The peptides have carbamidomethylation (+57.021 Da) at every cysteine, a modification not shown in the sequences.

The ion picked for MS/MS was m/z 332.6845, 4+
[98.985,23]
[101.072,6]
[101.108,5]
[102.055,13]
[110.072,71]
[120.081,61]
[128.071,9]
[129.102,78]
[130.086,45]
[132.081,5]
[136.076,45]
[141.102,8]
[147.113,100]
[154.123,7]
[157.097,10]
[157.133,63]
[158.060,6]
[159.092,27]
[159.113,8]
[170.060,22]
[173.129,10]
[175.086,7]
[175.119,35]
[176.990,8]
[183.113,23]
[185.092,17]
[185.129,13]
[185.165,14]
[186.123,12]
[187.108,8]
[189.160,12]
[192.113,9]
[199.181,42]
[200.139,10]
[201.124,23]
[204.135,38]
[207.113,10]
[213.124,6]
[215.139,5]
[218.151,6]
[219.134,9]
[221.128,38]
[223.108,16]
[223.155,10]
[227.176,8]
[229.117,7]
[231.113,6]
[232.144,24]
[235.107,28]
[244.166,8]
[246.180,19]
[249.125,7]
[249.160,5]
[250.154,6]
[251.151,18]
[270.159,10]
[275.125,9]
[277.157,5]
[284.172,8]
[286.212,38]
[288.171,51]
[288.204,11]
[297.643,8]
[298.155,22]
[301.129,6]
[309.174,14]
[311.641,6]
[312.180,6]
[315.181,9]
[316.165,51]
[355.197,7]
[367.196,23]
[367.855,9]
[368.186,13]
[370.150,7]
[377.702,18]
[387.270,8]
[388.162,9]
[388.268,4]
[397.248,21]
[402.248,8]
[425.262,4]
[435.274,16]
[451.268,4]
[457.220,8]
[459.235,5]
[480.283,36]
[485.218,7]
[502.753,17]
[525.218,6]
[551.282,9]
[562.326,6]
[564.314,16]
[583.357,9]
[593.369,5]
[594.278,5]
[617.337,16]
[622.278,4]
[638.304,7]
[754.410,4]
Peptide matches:
- ILPSYHHLYGK [near certain]
Mods: none | Chemical formula: C64H94N16O15 | Monoisotopic mass: 1326.7085 Da | Precursor error: +0.3 ppm | Matched intensity: 38% | Bonds covered: 9 of 10
Annotated peaks:
  147.113 y1
  204.135 y2
  367.196 y3
  480.283 y4
  617.337 y5
  309.174 y5^2
  754.410 y6
  377.702 y6^2
  459.235 y7^2
  502.753 y8^2
  551.282 y9^2
  367.855 y9^3
  227.176 b2
  129.102 y1-18
  130.086 y1-17
  186.123 y2-18
  187.108 y2-17
  199.181 a2
  370.150 int(SYH-18)
  388.162 int(SYH)
  485.218 int(PSYH)
  525.218 int(SYHH)
  622.278 int(PSYHH)
  101.108 K immonium
  110.072 H immonium
  136.076 Y immonium

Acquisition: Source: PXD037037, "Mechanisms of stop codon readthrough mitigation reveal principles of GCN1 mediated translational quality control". Organisms in this study: Caenorhabditis elegans and Homo sapiens. Peptides were produced with trypsin as the protease. Instrument: Q Exactive HF (fragmentation by HCD).